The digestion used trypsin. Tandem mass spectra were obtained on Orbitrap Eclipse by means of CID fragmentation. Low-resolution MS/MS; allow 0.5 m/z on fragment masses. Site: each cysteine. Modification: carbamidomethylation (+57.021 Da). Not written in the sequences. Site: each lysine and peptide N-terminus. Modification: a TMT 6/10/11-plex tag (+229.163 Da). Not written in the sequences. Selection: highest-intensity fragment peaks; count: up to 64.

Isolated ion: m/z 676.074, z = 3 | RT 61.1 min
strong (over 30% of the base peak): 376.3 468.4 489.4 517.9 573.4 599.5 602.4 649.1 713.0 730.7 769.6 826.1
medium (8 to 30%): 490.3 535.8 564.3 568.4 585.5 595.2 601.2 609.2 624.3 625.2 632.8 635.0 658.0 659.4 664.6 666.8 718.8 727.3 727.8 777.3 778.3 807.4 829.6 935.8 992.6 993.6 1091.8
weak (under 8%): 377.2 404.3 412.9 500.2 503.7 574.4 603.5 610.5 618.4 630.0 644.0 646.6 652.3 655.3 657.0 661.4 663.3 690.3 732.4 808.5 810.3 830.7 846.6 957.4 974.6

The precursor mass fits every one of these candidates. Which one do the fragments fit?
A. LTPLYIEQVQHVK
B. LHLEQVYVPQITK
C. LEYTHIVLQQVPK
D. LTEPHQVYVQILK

D

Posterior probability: 0.99
Fragment assignments:
y_1 376.3
y_1 M+1 377.2
b_5^2 404.3
b_6^2 468.4
y_2 489.4
y_2 M+1 490.3
b_7^2 517.9
b_3 573.4
b_3 M+1 574.4
y_3-17 585.5
b_8^2 599.5
y_3 602.4
y_3 M+1 603.5
y_8^2 610.5
b_9^2 649.1
b_4-18 652.3
b_10^2 713.0
y_10^2 727.8
y_4 730.7
b_11^2 769.6
b_5 807.4
b_5 M+1 808.5
b_12^2 826.1
y_5 829.6
y_5 M+1 830.7
y_6 992.6
y_6 M+1 993.6
y_7 1091.8